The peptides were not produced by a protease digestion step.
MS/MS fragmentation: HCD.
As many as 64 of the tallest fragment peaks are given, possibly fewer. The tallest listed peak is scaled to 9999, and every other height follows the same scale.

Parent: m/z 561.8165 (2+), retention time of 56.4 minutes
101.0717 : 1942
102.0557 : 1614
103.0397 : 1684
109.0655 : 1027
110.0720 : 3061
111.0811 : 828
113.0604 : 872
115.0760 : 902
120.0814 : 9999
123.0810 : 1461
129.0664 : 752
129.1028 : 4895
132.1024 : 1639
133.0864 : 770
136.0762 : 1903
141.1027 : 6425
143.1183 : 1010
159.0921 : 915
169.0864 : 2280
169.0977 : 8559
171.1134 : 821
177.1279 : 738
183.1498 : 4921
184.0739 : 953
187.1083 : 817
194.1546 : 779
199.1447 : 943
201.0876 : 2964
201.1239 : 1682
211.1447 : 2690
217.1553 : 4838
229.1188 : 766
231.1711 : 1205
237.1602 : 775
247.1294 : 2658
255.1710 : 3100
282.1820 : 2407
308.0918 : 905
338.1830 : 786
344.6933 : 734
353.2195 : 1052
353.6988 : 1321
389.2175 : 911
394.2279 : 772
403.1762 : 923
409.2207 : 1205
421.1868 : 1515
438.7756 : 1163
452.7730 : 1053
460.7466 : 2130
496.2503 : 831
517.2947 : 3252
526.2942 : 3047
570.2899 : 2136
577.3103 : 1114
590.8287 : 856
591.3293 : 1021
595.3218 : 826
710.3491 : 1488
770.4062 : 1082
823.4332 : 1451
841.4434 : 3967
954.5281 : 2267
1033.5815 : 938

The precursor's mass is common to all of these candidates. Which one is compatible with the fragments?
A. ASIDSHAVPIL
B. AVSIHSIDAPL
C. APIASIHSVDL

C

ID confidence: almost certain
Peak assignments:
110.0720: H immonium
132.1024: y1+
141.1027: a2+
169.0977: b2+
229.1188: y2-H2O+
247.1294: y2+
282.1820: b3+
338.1830: internal SIH
353.2195: b4+
389.2175: b8++
409.2207: internal ASIH
526.2942: y10++
570.2899: y5+
770.4062: y7+
823.4332: y8-H2O+
841.4434: y8+
954.5281: y9+